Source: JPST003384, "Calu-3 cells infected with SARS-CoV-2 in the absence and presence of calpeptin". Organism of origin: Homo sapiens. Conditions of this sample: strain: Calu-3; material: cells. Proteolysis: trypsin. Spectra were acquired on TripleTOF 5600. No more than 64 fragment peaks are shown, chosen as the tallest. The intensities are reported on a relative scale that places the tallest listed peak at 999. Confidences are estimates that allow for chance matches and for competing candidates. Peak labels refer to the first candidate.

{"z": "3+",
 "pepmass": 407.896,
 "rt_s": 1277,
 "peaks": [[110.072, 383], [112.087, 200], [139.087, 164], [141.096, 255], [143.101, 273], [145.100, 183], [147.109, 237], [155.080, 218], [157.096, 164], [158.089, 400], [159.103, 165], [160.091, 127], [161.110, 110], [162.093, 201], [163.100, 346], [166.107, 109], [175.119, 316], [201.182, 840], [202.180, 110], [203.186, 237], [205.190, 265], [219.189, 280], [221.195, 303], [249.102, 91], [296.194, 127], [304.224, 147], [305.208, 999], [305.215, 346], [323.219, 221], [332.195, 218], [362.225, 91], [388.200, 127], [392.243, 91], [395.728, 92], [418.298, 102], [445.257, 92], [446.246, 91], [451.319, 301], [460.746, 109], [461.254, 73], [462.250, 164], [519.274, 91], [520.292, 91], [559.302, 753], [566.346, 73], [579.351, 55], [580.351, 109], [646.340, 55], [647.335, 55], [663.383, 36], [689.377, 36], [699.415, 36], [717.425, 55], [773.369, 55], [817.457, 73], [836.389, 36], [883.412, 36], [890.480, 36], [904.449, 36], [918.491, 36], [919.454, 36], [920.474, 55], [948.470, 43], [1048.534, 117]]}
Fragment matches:
112.087,imm. R-NH3
175.119,y1
305.215,whole tag
332.195,b3(2+)
388.200,y3-NH3
392.243,b1
462.250,y4
559.302,y5
646.340,b3-NH3
663.383,b3
817.457,b5
948.470,b6
Possible sequences:
1. (itraq8)-SRDPGMVR (0.98)
Calculated monoisotopic mass: 1220.6602 Da
Intensity explained: 21%
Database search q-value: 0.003
Protein: DNA replication licensing factor MCM7 (MCM7, P33993)
Stretches of unproven order: R2-D3